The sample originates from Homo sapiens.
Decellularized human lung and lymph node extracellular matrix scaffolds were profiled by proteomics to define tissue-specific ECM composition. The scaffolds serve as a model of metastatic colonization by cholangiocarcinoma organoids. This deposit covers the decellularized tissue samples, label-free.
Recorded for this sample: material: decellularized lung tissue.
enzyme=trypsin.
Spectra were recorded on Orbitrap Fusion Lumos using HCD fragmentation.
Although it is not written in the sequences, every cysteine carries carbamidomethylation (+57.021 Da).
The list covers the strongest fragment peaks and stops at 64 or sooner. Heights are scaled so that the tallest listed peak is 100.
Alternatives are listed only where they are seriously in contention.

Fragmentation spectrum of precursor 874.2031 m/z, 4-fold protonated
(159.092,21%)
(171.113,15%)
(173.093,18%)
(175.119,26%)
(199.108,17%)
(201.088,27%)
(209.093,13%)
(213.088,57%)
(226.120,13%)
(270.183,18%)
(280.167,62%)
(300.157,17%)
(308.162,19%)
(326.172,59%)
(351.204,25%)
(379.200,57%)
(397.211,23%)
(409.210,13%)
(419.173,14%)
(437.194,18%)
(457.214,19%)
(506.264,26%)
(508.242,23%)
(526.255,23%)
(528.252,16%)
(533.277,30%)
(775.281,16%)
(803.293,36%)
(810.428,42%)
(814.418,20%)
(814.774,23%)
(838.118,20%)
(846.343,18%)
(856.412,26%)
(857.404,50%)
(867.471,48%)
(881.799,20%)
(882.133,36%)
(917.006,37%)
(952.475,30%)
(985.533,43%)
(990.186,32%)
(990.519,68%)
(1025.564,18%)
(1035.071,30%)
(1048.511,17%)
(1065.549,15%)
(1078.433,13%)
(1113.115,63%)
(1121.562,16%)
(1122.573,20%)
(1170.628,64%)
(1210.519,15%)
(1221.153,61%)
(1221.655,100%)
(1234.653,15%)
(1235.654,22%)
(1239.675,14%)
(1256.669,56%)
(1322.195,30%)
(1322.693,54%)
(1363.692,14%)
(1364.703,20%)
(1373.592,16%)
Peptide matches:
1) EPVAEPDIMATN[Deamidated]GVVHVITNVLQPPAN[Deamidated]RPQER [65%]
2) EPVAEPDIMATN[Deamidated]GVVHVITNVLQPPANRPQ[Deamidated]ER [20%]
Taxon: Homo sapiens; Measured neutral mass: 3492.783 Da
Ions assigned for the first candidate: [(175.119, "y1"), (1065.549, "y9"), (533.277, "y9(2+)"), (867.471, "y15(2+)"), (917.006, "y16(2+)"), (985.533, "y17(2+)"), (1035.071, "y18(2+)"), (1113.115, "y20(2+)"), (1170.628, "y21(2+)"), (1221.153, "y22(2+)"), (1256.669, "y23(2+)"), (838.118, "y23(3+)"), (1322.195, "y24(2+)"), (881.799, "y24(3+)"), (990.186, "y27(3+)"), (326.172, "b3"), (397.211, "b4"), (526.255, "b5"), (209.093, "b2-H2O"), (308.162, "b3-H2O"), (379.200, "b4-H2O"), (508.242, "b5-H2O"), (199.108, "a2"), (171.113, "int. VA"), (173.093, "int. AT"), (201.088, "int. AE"), (213.088, "int. PD"), (226.120, "int. QP"), (300.157, "int. VAE"), (457.214, "int. PDIM"), (528.252, "int. PDIMA"), (882.133, "y24(3+) isotope"), (990.519, "y27(3+) isotope"), (1221.655, "y22(2+) isotope"), (1322.693, "y24(2+) isotope")]